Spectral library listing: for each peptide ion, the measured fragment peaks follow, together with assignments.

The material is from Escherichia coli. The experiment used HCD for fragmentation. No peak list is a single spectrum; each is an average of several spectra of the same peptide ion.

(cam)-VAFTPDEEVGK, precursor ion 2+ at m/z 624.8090
```
<101.071, 60>
<102.055, 48> [immonium E]
<110.072, 130>
<120.081, 111> [immonium F]
<129.102, 999> [a1]
<130.087, 66> [y1-17]
<133.043, 57>
<134.045, 57>
<136.076, 42>
<143.118, 58>
<147.113, 92> [y1]
<157.133, 131>
<169.134, 52>
<171.077, 21>
<171.113, 53>
<173.092, 19>
<175.119, 94>
<183.113, 51>
<185.128, 73>
<185.165, 19>
<186.088, 19>
<186.124, 42> [y2-18]
<187.143, 22>
<200.102, 42>
<200.139, 477> [a2]
<200.158, 19>
<201.124, 19>
<204.134, 58> [y2]
<215.139, 20>
<216.098, 20>
<217.082, 20> [int DE-28]
<226.154, 21>
<228.134, 279> [b2]
<242.150, 19>
<245.076, 107> [int DE]
<249.123, 38> [int FT]
<260.197, 22>
<284.171, 38>
<303.202, 49> [y3]
<342.129, 20> [int PDE]
<373.220, 36>
<375.203, 50> [b3]
<387.190, 22> [y7(2+)]
<432.245, 41> [y4]
<471.172, 113> [int PDEE]
<530.276, 20>
<561.286, 90> [y5]
<570.242, 53> [int PDEEV]
<572.223, 19>
<581.320, 54>
<607.302, 61>
<630.284, 19>
<671.291, 23>
<742.389, 21>
<743.369, 48>
<755.364, 44> [y7-18]
<773.367, 289> [y7]
<815.436, 18>
<855.406, 23>
<874.417, 104> [y8]
<962.477, 21>
<1003.475, 39> [y9-18]
<1021.482, 210> [y9]
<1092.526, 78> [y10]
```
How sure: 99%